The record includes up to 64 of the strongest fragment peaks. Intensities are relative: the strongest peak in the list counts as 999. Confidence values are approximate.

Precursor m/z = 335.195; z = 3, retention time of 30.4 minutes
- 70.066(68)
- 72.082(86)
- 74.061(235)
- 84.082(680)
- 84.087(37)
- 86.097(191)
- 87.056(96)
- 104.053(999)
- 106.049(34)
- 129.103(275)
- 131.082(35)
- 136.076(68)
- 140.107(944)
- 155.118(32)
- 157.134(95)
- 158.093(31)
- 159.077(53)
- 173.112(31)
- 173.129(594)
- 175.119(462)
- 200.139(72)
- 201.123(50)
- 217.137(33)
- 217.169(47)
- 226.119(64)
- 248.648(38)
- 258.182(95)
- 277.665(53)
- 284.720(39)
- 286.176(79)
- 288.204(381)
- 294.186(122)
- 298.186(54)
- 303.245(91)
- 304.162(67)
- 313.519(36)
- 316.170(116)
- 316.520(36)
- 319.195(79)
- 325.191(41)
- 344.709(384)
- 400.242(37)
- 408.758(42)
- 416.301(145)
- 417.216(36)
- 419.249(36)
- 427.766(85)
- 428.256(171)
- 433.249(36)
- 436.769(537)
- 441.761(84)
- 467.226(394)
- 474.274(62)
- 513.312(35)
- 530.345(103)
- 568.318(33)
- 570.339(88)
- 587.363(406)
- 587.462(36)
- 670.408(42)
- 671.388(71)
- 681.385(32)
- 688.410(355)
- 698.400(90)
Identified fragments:
* 175.12 = y(1) +R
* 288.20 = y(2) +I
* 416.30 = y(3) +K
* 530.35 = y(4) +N
* 587.36 = y(5) +G
* 294.19 = y(5)++
* 688.41 = y(6) +T
* 344.71 = y(6)++
* 436.77 = y(7)++ +K(prop)
* 316.17 = b(2) +MK(prop)
* 417.22 = b(3) +T
* 158.09 = y(1)-NH3
* 200.14 = y(3)-NH3++
* 513.31 = y(4)-NH3
* 570.34 = y(5)-NH3
* 670.41 = y(6)-H2O
* 671.39 = y(6)-NH3
* 427.77 = y(7)-H2O++
* 428.26 = y(7)-NH3++
* 131.08 = TG-CO internal
* 159.08 = TG internal
* 258.18 = K(prop)T-CO internal
* 286.18 = K(prop)T internal
* 74.06 = imm(T)
* 84.08 = imm(K-NH3)
* 86.10 = imm(L/I)
* 87.06 = imm(N)
* 104.05 = imm(M)
Sequences that fit:
1. MK(prop)TGNKIR 90%
Mods: propionylation on K2; Elemental formula: C42H78N14O12S; Monoisotopic mass: 1002.5644 Da; Backbone bonds with an ion: 7 of 7; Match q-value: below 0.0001; Residues the ladder does not order: none

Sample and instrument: This one is from Homo sapiens. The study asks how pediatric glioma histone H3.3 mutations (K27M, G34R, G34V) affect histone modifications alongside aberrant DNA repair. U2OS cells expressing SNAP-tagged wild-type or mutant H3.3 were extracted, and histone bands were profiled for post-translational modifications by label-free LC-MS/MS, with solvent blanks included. Recorded for this sample: strain: U2OS; material: cells (histone gel bands from total extract). Digestion enzyme: trypsin. Instrument = Q Exactive HF; fragmentation = HCD.